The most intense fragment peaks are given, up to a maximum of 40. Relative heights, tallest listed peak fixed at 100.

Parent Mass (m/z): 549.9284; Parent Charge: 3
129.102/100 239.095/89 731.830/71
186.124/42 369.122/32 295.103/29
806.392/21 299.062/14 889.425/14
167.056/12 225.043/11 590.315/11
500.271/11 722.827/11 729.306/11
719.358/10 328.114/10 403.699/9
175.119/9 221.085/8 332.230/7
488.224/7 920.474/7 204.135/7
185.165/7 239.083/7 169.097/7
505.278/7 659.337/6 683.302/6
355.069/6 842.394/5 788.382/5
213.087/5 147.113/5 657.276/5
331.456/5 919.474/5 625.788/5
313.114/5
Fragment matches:
- y1-H2O, 129.102
- y1, 147.113
- b2-NH3, 169.097
- b2, 186.124
- y2, 204.135
- PDD internal, 328.114
- y3, 332.230
- y7(2+), 403.699
- y13(3+), 488.224
- y5, 590.315
- y11(2+), 625.788
- PDDSEL internal, 657.276
- y12(2+), 683.302
- y6, 719.358
- b13(2+), 722.827
- b7, 729.306
- y13(2+), 731.830
- y7-H2O, 788.382
- y7, 806.392
- b8, 842.394
- y8, 919.474
Call: GKPDDSELSEEEKGK
Match probability: 99%
Modified residues: none; Theoretical neutral mass: 1646.7635 Da; Mass error: -0.1 ppm; Share of listed intensity explained: 56%; From protein: CAAX prenyl protease (ste24a, Q7K172); Measured neutral mass: 1646.763 Da; Order taken from the database: G1-K2, D5-E7

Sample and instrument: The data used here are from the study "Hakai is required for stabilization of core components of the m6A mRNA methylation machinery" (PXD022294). Sample organism: Drosophila melanogaster. Experimental condition: strain: S2R+; material: cells; genotype: control knockdown (lacZ dsRNA). Digest: trypsin. Run on Q Exactive Plus, fragmented with HCD.